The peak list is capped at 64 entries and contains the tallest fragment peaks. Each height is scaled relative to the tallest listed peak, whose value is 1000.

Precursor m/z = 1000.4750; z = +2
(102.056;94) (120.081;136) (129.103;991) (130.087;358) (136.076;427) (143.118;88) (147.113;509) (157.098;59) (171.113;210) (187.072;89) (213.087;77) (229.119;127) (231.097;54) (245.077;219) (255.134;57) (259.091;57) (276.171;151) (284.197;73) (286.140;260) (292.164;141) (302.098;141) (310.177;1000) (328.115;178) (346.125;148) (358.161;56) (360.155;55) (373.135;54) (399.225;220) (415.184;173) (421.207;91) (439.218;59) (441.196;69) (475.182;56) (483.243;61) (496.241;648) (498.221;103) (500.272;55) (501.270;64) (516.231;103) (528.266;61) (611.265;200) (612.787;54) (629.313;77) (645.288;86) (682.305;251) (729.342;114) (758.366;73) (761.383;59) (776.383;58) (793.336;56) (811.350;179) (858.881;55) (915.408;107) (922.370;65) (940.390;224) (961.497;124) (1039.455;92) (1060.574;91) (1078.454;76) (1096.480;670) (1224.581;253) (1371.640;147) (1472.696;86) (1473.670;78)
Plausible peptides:
1. LGLDETFKGVEEADGEYK (confidence 0.99)
Modifications: none
Chemical formula: C88H134N20O33
Monoisotopic mass: 1998.9422 Da
Error: -3.4 ppm
Protein's organism: Neurospora crassa
Precursor neutral mass: 1998.935 Da
Ion assignments: 147.113 -> y_1+, 310.177 -> y_2+, 439.218 -> y_3+, 496.241 -> y_4+, 611.265 -> y_5+, 682.305 -> y_6+, 811.350 -> y_7+, 940.390 -> y_8+, 1039.455 -> y_9+, 1096.480 -> y_10+, 1224.581 -> y_11+, 612.787 -> y_11++, 1371.640 -> y_12+, 1472.696 -> y_13+, 858.881 -> y_15++, 171.113 -> b_2+, 284.197 -> b_3+, 399.225 -> b_4+, 528.266 -> b_5+, 629.313 -> b_6+, 776.383 -> b_7+, 961.497 -> b_9+, 1060.574 -> b_10+, 129.103 -> y_1-H2O+, 130.087 -> y_1-NH3+, 292.164 -> y_2-H2O+, 421.207 -> y_3-H2O+, 793.336 -> y_7-H2O+, 922.370 -> y_8-H2O+, 1078.454 -> y_10-H2O+, 758.366 -> b_7-H2O+, 143.118 -> a_2+, 500.272 -> a_5+, 157.098 -> int GV, 187.072 -> int AD, 213.087 -> int ET-H2O, 229.119 -> int LD, 231.097 -> int ET, 245.077 -> int DE, 259.091 -> int EE, 276.171 -> int FK, 286.140 -> int GLD, 302.098 -> int DGE, 328.115 -> int DET-H2O, 346.125 -> int DET, 358.161 -> int LDE, 373.135 -> int EADG, 415.184 -> int GLDE, 102.056 -> immonium E, 120.081 -> immonium F, 136.076 -> immonium Y

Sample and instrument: organism=Neurospora crassa. The sample: strain: FGSC 2489; genotype: wild type; medium: Vogel's salts, pre-grown on 2% sucrose; treatment: D-galacturonic acid + L-rhamnose; dose: 1 mM each; time: 2 minute. Protease for the digest: trypsin. Acquisition was done on Q Exactive.